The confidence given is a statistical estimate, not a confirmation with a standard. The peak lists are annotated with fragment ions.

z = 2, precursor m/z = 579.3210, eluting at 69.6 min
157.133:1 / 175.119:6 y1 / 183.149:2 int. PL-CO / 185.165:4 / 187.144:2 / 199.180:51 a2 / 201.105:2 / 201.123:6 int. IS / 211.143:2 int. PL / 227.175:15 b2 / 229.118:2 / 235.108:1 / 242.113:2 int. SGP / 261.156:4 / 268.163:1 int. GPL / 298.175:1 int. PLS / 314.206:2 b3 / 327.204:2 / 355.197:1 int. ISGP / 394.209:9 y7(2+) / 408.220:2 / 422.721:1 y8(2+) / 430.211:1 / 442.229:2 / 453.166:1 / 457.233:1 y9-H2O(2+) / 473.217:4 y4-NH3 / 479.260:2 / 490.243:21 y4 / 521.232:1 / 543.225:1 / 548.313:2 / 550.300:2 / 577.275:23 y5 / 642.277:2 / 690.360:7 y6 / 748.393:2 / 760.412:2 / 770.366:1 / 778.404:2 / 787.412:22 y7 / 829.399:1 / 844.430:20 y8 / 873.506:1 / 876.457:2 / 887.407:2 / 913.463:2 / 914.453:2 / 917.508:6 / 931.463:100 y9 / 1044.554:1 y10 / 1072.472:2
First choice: LISGPLSPMSR (very strong)
Chemical formula: C50H88N14O15S | Theoretical neutral mass: 1156.6274 Da | Error: +0.0 ppm | Matched intensity: 84% | Cleavages seen: 8 of 10 | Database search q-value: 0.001 | Observed mass: 1156.627 Da

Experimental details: Species sampled: Rattus norvegicus. The study asks how the activated GLP-1 receptor in pancreatic beta cells links to mitochondrial remodelling. Anti-FLAG co-immunoprecipitates from rat INS-1 832/3 cells stably expressing SNAP/FLAG-tagged human GLP-1R were analysed by label-free LC-MS/MS to define receptor interactors under vehicle versus brief agonist stimulation. The digesting enzyme was trypsin. The instrument in this experiment was Q Exactive; ions were fragmented by HCD.